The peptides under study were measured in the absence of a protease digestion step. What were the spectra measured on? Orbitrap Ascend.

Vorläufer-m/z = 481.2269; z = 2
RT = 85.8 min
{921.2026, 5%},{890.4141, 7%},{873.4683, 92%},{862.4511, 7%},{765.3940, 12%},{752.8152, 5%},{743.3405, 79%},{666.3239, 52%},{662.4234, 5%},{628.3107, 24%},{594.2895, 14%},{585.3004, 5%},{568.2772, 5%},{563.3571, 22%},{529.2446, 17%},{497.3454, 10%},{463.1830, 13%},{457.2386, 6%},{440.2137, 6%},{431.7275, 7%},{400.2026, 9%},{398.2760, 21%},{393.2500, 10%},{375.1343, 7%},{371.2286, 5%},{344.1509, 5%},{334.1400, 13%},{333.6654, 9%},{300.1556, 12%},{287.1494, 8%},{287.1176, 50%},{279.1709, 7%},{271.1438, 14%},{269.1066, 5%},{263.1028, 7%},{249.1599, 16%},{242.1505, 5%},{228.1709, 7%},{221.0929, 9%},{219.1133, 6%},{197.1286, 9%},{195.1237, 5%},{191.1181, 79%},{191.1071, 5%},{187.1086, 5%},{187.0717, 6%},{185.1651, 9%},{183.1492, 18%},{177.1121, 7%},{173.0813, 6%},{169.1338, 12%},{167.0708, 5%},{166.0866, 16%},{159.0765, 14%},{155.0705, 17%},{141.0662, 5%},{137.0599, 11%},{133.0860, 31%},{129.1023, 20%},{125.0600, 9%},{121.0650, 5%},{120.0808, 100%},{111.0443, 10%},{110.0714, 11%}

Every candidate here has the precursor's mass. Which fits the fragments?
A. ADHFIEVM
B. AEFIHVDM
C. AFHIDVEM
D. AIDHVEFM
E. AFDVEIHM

The peptide is AFDVEIHM (E).

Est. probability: 99%
Annotation: 110.0714 = immonium H | 120.0808 = immonium F | 191.1181 = a2 | 219.1133 = b2 | 269.1066 = y2-H2O | 287.1176 = y2 | 334.1400 = b3 | 400.2026 = y3 | 529.2446 = y4 | 628.3107 = y5 | 743.3405 = y6 | 890.4141 = y7
Looks chimeric with: GELVAVKVF (2+, m/z 481.29): 166.0866 = y1 | 187.0717 = b2 | 300.1556 = b3 | 393.2500 = y3 | 563.3571 = y5 | 662.4234 = y6